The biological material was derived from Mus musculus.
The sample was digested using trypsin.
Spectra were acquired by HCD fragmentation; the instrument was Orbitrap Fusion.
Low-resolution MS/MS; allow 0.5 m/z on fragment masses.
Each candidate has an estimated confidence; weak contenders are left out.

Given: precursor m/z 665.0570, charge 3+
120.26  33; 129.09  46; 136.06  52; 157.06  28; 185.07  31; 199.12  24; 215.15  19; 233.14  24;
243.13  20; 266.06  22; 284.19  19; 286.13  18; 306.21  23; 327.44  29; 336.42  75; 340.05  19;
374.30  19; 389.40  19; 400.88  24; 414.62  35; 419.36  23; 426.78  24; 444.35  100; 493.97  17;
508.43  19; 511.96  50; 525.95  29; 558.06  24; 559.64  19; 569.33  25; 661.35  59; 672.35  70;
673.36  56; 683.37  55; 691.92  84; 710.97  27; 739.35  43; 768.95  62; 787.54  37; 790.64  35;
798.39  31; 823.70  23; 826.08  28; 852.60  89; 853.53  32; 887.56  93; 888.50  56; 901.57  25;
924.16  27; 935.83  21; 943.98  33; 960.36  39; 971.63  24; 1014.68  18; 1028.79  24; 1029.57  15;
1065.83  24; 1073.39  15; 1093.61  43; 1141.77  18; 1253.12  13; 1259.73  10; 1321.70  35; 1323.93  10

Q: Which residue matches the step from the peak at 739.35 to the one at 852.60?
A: Between the peaks lies a gap of 113.25, matching leucine or isoleucine (L/I), for which the residue mass is 113.08.

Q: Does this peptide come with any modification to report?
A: Modifications to report: none.

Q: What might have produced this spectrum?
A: EAIRVLGLLGALDPYKHK
Conf.: very high

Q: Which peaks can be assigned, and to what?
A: [(284.19, "y2"), (672.35, "y5"), (787.54, "y6"), (971.63, "y8"), (569.33, "b5"), (739.35, "b7"), (852.60, "b8"), (426.78, "b8^2+"), (511.96, "b10^2+"), (1093.61, "b11"), (1321.70, "b13"), (661.35, "b13^2+"), (924.16, "b17^2+"), (129.09, "y1-H2O"), (266.06, "y2-H2O"), (286.13, "a3"), (136.06, "Y immonium"), (853.53, "b8 isotope")]